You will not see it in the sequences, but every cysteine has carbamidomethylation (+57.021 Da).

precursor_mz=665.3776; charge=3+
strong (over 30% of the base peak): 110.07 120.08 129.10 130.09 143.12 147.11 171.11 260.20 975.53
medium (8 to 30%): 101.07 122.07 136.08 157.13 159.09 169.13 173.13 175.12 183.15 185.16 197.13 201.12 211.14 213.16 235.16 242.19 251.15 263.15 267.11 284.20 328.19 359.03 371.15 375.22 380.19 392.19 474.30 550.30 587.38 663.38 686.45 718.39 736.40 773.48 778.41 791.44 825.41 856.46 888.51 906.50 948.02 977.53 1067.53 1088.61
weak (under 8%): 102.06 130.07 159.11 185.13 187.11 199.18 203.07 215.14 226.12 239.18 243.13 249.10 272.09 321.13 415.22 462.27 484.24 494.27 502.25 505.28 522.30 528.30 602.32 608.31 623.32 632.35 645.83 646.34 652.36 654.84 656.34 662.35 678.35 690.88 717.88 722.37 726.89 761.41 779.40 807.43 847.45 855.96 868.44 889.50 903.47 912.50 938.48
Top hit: VAIEHLDKISDSVLVDIK
Conf.: confident
Chemical formula: C89H152N22O29 | Bond coverage: 17 of 17 | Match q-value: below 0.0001 | From protein: T-complex protein 1 subunit epsilon (CCT5, P48643) | Location: 143-160 | Taxon: Homo sapiens | Observed mass: 1993.111 Da | Order taken from the database: none
Matched peaks:
ion	m/z
imm(E)	102.06
imm(H)	110.07
y1-H2O	129.10
y1-NH3	130.09
a2	143.12
y1	147.11
internal-AI-CO	157.13
internal-SV-CO	159.11
b2	171.11
internal-IS-CO	173.13
internal-AI	185.13
internal-VL-CO	185.16
internal-SV	187.11
internal-IS	201.12
internal-SD	203.07
internal-VL	213.16
internal-IE-CO	215.14
y2-H2O	242.19
internal-IE	243.13
internal-EH-H2O	249.10
internal-HL	251.15
y2	260.20
internal-EH	267.11
b3	284.20
internal-LVD	328.19
y3	375.22
internal-IEH	380.19
internal-DSVL	415.22
y4	474.30
internal-HLDK	494.27
a5	522.30
b5	550.30
y5	587.38
b11-H2O^2	602.32
b12-H2O^2	645.83
b12-H2O^2 iso1	646.34
b12^2	654.84
b6	663.38
y6	686.45
y7	773.48
b7	778.41
y14^2	791.44
y15-NH3^2	847.45
y15^2	855.96
y15^2 iso1	856.46
y8	888.51
b8	906.50
y16^2	912.50
y17^2	948.02
y9	975.53
y10	1088.61

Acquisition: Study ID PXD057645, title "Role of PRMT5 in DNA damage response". Sample source (organism): Homo sapiens. Recorded for this sample: treatment: untreated. Protease: trypsin. The fragmentation method was HCD, and the measurements were made on Orbitrap Exploris 240.